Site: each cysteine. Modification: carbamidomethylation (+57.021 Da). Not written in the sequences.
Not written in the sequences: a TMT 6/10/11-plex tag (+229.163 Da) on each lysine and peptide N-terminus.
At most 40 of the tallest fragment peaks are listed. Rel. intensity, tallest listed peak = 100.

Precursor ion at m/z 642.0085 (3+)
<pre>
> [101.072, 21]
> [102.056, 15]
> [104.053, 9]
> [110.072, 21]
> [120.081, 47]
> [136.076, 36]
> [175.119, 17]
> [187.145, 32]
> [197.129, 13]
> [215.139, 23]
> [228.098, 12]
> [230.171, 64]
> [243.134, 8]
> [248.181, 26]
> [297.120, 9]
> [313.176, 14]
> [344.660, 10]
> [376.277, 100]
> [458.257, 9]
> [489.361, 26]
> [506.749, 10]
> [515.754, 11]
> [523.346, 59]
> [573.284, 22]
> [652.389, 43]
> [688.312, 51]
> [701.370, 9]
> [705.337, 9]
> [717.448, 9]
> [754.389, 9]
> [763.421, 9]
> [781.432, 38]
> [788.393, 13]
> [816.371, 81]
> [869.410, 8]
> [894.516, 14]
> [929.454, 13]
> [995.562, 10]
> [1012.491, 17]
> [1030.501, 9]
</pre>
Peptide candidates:
* NNDDQITLEEFK | 0.99
Elemental formula: C78[13C]8H136N18[15N]2O29 | Theoretical neutral mass: 1922.9991 Da | Bonds covered: 10 of 11 | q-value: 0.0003 | Source protein: Visinin like 1 (VSNL1, A0A669DWI2) | Protein positions: 212-223 | Taxon: Oreochromis niloticus | Precursor neutral mass: 1923.004 Da | Stretches of unproven order: N1-N2
Ion assignments: 376.277 y1, 523.346 y2, 652.389 y3, 781.432 y4, 894.516 y5, 995.562 y6, 458.257 b2, 573.284 b3, 688.312 b4, 816.371 b5, 929.454 b6, 1030.501 b7, 763.421 y4-H2O, 1012.491 b7-H2O, 187.145 int IT-CO, 197.129 int IT-H2O, 215.139 int IT, 243.134 int LE, 101.072 imm. Q, 102.056 imm. E, 120.081 imm. F, 230.171 cleaved tag

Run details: The origin of the sample is Oreochromis niloticus niloticus. Conditions of this sample: fraction: 5. Protease for the digest: trypsin. MS2 spectra: HCD, acquired on Q Exactive.